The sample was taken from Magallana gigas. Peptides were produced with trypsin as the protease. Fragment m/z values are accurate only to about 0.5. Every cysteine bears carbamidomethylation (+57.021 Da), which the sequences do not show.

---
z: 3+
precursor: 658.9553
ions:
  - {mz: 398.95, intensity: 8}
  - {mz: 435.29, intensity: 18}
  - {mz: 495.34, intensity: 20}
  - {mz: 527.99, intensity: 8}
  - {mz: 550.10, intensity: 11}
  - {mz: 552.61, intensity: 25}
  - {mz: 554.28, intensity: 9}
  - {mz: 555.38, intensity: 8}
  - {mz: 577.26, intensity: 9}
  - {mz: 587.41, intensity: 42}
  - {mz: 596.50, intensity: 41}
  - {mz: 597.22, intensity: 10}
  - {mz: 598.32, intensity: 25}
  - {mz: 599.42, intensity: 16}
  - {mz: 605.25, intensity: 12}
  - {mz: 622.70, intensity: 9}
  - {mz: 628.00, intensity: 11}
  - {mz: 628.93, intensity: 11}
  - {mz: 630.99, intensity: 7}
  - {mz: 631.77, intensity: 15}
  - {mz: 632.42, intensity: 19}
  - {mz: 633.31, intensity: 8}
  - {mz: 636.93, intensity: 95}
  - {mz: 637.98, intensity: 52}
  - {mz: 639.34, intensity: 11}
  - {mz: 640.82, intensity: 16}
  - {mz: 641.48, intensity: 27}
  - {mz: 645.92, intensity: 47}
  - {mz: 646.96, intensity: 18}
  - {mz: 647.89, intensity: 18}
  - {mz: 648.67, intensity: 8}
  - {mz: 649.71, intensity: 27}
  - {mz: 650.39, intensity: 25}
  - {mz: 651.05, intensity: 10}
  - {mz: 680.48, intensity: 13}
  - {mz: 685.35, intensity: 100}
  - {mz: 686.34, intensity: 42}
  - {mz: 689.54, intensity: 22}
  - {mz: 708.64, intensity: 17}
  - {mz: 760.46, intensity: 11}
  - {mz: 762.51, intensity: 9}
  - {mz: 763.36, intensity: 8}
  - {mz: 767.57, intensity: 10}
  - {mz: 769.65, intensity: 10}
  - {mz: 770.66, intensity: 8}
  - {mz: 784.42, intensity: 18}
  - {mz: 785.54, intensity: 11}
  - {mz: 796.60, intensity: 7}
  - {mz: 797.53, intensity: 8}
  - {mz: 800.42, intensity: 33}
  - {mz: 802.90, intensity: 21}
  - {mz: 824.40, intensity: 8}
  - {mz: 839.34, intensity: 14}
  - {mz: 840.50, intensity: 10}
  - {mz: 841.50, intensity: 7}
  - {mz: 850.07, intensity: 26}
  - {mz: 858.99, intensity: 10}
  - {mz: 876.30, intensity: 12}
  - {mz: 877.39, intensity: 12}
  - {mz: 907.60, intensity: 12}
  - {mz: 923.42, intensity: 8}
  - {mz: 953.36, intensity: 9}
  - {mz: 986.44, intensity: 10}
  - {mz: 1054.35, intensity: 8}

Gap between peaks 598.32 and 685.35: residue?
The distance between the peaks is 87.03, which fits the residue mass of serine (S), 87.03.

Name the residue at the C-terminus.
Arginine, R.

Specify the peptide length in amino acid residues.
Residues: 16.

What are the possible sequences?
#1 M(ox)EGKDPWEDSVSYYPR (prob. 0.99)

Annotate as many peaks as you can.
y(3) (435.29), b(8)²⁺ (495.34), b(5) (577.26), b(10)-H2O²⁺ (587.41), b(10)²⁺ (596.50), y(4) (598.32), b(11)-H2O²⁺ (636.93), b(11)²⁺ (645.92), y(5) (685.35), y(5) iso1 (686.34), b(12)²⁺ (689.54), y(6) (784.42), y(6) iso1 (785.54), y(14)²⁺ (850.07), y(8) (986.44)

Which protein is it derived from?
Cytochrome c oxidase subunit 5B, mitochondrial (CGI_10019936, K1PZT2), residues 78 to 93.

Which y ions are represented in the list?
y3, y4, y5, y6, y8 and y14.